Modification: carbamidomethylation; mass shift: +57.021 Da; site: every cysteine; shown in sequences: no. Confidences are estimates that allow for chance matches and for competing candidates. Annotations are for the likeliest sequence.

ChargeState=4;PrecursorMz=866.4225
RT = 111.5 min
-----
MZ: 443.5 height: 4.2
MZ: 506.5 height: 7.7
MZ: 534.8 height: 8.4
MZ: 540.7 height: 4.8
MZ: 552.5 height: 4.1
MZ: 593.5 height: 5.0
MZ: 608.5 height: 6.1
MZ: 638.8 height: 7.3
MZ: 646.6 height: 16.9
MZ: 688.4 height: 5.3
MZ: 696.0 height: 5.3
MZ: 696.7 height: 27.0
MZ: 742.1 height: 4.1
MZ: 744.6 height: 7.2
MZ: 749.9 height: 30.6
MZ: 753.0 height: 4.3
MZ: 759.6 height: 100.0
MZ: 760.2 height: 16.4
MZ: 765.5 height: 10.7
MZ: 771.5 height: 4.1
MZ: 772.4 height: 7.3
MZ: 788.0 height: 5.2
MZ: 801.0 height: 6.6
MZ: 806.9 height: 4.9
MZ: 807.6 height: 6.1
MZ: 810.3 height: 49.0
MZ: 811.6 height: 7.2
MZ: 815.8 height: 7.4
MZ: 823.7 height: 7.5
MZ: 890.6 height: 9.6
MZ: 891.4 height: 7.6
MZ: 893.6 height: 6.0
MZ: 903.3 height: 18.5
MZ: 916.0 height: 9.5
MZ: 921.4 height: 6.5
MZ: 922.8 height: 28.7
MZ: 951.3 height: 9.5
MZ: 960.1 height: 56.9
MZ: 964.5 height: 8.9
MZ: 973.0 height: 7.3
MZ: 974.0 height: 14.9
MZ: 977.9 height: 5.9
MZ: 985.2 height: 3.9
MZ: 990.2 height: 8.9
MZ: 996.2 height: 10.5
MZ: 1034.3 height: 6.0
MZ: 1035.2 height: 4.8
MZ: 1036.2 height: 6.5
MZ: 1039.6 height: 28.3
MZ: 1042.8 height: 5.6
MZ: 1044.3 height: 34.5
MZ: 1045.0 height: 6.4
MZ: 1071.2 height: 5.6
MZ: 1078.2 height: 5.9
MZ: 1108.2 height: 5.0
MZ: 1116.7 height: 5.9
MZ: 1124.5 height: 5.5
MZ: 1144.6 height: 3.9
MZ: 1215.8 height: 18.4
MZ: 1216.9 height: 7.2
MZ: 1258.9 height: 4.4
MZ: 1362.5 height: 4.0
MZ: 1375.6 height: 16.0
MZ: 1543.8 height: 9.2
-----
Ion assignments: 765.5 y7, 893.6 y8 +K, 646.6 y12(2+), 759.6 y14(2+) +PE, 810.3 y15(2+) +T, 903.3 y16(2+) +W, 960.1 y17(2+) +N(+0.98), 996.2 y18(2+) +A, 1039.6 y28(3+), 593.5 b5, 1116.7 b10, 1215.8 b11 +V, 608.5 b11(2+), 1375.6 b12 +C, 688.4 b12(2+), 1543.8 b14 +PA, 772.4 b14(2+), 922.8 b16(2+) +N(+0.98)W, 964.5 b17-H2O(2+), 1044.3 b28(3+) or y19(2+), 1216.9 b11 iso1
Peptide: AFQFVEAHGEVCPAN(+0.98)WTPESPTIKPHPTASR
Confidence: likely
Next best: AFQFVEAHGEVCPANWTPESPTIKPHPTASR as its M+1 isotope, unlikely
Taxon: Bos taurus
Measured neutral mass: 3461.661 Da

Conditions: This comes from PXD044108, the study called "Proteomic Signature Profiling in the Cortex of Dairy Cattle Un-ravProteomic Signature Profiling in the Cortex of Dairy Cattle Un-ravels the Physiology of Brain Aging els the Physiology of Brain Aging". Material from Bos taurus was analysed. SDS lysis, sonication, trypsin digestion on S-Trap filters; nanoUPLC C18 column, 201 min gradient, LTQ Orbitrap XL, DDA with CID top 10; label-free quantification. Recorded for this sample: material: brain cortex; health: healthy; treatment: aged (16-24 years). The peptides result from digestion with trypsin. Fragmentation was done with CID. Fragment m/z values are accurate only to about 0.5.